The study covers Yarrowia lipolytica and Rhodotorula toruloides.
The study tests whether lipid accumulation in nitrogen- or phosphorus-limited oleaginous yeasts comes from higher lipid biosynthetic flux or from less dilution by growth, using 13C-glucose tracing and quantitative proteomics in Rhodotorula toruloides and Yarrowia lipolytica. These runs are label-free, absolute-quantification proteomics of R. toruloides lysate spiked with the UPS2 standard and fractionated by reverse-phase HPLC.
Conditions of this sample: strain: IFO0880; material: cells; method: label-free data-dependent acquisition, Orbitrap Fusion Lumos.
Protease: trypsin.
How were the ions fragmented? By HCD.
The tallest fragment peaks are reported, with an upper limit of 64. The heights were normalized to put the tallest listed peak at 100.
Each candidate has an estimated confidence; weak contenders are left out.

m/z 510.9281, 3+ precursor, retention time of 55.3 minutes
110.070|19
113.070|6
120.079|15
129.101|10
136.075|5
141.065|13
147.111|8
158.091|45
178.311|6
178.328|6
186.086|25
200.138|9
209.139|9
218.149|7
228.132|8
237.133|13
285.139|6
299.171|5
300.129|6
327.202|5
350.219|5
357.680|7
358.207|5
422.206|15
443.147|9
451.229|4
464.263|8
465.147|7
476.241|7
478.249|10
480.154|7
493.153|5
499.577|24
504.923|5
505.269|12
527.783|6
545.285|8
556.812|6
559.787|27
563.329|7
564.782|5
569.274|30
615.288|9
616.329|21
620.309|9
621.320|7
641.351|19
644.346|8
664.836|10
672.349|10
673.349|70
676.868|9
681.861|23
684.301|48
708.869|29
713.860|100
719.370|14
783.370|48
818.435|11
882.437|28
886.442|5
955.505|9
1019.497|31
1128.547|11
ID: NANLVHVVDFGM[Oxidation]AK (0.99)
PTMs: oxidation on M12; Calculated monoisotopic mass: 1529.7660 Da; Intensity explained: 65%; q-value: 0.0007
Explained peaks:
* 673.349 = y12 2+
* 783.370 = y7
* 684.301 = y6
* 158.091 = a2
* 1019.497 = y9
* 569.274 = y5
* 708.869 = y13 2+
* 882.437 = y8
* 559.787 = y10 2+
* 186.086 = b2
* 616.329 = y11 2+
* 641.351 = y12-CH4SO 2+
* 110.070 = imm H
* 422.206 = y4
* 120.079 = imm F
* 719.370 = y7-CH4SO
* 237.133 = int. VH
* 818.435 = y8-CH4SO
* 664.836 = y12-NH3 2+
* 129.101 = y1-H2O
* 200.138 = y2-H2O
* 676.868 = y13-CH4SO 2+
* 209.139 = int. VH-CO
* 228.132 = int. NL
* 464.263 = int. NLVH
* 147.111 = y1
* 218.149 = y2
* 527.783 = y10-CH4SO 2+
* 285.139 = y5 2+
* 300.129 = b3
* 358.207 = y4-CH4SO
* 504.923 = parent-H2O 3+
* 299.171 = int. ANL
* 350.219 = int. LVH
* 327.202 = int. NLV
* 451.229 = int. HVVD